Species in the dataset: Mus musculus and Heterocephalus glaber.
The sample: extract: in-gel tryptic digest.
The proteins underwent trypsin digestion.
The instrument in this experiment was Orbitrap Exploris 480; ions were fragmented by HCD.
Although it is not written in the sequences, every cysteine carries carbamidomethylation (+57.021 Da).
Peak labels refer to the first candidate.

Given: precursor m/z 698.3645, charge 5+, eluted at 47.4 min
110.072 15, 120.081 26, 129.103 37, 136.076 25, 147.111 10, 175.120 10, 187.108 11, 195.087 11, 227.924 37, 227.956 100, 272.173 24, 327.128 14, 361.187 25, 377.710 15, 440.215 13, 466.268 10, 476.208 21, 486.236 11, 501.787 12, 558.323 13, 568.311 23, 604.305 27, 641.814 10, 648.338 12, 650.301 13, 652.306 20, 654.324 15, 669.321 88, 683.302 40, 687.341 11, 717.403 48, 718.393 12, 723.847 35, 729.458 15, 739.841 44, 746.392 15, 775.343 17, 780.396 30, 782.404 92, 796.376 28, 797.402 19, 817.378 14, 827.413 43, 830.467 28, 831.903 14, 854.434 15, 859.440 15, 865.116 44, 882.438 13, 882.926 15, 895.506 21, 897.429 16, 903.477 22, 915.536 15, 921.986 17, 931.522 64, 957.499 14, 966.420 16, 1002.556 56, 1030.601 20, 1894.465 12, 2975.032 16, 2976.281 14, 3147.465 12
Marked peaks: 175.120 (y1 +R) | 361.187 (y3 +GE) | 476.208 (y4 +D) | 604.305 (y5 +K) | 717.403 (y6 +I) | 830.467 (y7 +I) | 931.522 (y8 +T) | 466.268 (y8++) | 1002.556 (y9 +A) | 501.787 (y9++) | 558.323 (y10++ +I) | 746.392 (y13++ +DFN) | 921.986 (y16++ +HLT) | 957.499 (y17++ +A) | 827.413 (y22+++) | 865.116 (y23+++ +L) | 669.321 (b6) | 782.404 (b7 +I) | 895.506 (b8 +L) | 652.306 (b6-NH3) | 882.926 (b16-H2O++) | 187.108 (a2) | 195.087 (int. GH) | 327.128 (int. PDN) | 440.215 (int. PDNI) | 110.072 (H immonium) | 120.081 (F immonium)
Proposed sequence: DVKPDNILLDEQGHAHLTDFNIATIIKDGER
Assignment confidence: 0.99
Other possibilities: none
Molecular formula: C152H243N43O51 | Calculated monoisotopic mass: 3486.7743 Da | Mass error: +3.4 ppm | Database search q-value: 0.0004 | Measured neutral mass: 3486.786 Da